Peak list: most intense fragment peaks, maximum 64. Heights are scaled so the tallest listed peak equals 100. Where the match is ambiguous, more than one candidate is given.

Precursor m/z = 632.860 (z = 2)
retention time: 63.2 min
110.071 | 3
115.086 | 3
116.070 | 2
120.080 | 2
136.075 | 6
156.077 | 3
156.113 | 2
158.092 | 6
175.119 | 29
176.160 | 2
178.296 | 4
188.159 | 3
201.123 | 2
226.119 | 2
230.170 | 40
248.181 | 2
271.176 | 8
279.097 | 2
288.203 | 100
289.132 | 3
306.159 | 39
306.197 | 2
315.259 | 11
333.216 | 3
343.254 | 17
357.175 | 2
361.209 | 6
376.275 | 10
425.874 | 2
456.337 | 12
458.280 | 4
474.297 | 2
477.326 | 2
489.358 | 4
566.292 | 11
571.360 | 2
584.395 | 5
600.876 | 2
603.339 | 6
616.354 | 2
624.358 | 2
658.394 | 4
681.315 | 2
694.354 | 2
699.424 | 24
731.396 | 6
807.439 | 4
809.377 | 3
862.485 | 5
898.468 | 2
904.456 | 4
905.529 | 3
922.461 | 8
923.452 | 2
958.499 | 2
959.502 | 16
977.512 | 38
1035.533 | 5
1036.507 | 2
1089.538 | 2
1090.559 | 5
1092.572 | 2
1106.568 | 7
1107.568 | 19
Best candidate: (+229.16)-LLQDYDLR
Assignment confidence: 0.99
Runners-up: -
Monoisotopic mass: 1263.7026 Da | Matched intensity: 65% | Source protein: Calmodulin-regulated spectrin-associated protein 2 (Camsap2, Q8C1B1) | Residues: 631-638 | Organism: Mus musculus | Residues whose order the peaks leave open: none
Ion assignments: 288.203 y2, 230.170 tag ion, 977.512 b6, 175.119 y1, 699.424 b4, 343.254 b1, 959.502 b6-H2O, 456.337 b2, 566.292 y4, 315.259 a1, 922.461 y7, 271.176 y2-NH3, 158.092 y1-NH3, 136.075 Y immonium, 584.395 b3, 862.485 b5, 904.456 y7-H2O, 809.377 y6, 357.175 internal LQD, 681.315 y5, 279.097 internal DY

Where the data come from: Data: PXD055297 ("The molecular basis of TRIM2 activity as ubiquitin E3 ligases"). The study's record names Homo sapiens and Mus musculus. Conditions of this sample: method: TMT isobaric labelling, high pH reversed-phase fractionation, nanoLC-MS/MS DDA; fraction: fraction 11. The enzyme used for digestion was trypsin. Fragmentation: HCD.